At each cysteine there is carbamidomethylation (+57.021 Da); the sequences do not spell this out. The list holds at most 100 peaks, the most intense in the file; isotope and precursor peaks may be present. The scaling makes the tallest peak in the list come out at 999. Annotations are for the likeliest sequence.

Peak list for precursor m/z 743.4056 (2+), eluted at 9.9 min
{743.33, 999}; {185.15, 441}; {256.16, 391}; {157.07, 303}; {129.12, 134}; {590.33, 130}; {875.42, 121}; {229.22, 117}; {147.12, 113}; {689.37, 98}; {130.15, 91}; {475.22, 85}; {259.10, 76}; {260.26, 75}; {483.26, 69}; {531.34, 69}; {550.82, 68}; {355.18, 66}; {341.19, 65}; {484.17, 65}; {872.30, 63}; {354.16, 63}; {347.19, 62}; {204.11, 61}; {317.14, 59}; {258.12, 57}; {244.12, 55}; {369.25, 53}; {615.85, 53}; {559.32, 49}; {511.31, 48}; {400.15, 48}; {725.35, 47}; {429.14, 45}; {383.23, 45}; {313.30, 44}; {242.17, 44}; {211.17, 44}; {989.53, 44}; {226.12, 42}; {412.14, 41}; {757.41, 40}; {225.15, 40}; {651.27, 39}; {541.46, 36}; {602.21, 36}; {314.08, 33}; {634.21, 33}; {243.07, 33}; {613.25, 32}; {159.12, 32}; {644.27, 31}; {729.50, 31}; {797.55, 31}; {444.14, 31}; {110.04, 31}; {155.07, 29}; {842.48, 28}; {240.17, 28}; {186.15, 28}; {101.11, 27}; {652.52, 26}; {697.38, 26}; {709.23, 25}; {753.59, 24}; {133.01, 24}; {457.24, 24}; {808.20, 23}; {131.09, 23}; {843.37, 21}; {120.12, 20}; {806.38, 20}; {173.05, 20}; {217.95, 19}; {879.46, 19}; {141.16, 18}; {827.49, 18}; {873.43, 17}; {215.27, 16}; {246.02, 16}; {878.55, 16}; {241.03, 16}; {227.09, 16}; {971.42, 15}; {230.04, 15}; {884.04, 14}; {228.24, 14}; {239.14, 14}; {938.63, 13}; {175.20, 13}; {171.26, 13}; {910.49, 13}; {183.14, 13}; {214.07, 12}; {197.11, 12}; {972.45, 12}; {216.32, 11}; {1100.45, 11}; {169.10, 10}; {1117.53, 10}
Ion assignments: 147.12 y1 +K, 347.19 y3 +AE, 475.22 y4 +K, 590.33 y5 +D, 689.37 y6 +V, 875.42 y7 +W, 989.53 y8 +N, 1117.53 y9 +Q, 559.32 y9^2, 615.85 y10^2 +I, 651.27 y11^2 +A, 185.15 b2 +AL, 256.16 b3 +A, 369.25 b4 +I, 797.55 b7 +QNW, 129.12 y1-H2O, 258.12 y2-H2O, 259.10 y2-NH3, 457.24 y4-H2O, 971.42 y8-H2O, 878.55 b8-H2O, 879.46 b8-NH3, 157.07 a2, 341.19 a4, 159.12 W immonium
Best candidate: ALAIQNWVDKAEK, 99%
Modifications: none | Formula: C67H108N18O20 | Calculated monoisotopic mass: 1484.7987 Da | Mass error: -1.4 ppm

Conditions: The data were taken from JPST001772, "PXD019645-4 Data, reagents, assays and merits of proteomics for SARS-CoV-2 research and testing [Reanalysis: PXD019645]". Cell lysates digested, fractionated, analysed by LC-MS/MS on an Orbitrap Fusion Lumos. The proteins had been digested by trypsin. MS instrument: Orbitrap Fusion Lumos. MS2 resolution: low (0.5 m/z tolerance).